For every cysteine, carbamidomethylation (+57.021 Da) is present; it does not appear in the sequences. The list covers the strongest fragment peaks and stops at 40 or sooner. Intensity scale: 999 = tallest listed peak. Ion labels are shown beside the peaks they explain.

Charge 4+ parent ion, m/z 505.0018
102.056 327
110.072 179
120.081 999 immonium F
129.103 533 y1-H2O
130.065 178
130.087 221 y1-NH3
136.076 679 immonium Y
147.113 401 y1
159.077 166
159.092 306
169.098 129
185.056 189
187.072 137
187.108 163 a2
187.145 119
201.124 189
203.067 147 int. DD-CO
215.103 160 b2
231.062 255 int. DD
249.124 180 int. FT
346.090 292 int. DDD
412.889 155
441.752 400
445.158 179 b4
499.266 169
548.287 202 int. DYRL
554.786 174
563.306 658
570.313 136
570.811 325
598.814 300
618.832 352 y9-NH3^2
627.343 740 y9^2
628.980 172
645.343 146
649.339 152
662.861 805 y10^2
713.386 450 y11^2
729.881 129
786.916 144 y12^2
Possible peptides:
1) VDDDFTAQDYRLQFRK	90%
PTMs: none | Molecular formula: C89H133N25O29 | Precursor mass error: +4.0 ppm | Intensity explained: 59% | Cleavages seen: 6 of 15 | Neutral mass: 2015.978 Da | Order taken from the database: V1-D2, Q8-R15

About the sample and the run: Taxon: Homo sapiens. Sample details: material: colorectal tissue, microdissected cells (FFPE); clinical group: cancer. Protein digestion was performed with trypsin. Fragmentation = HCD.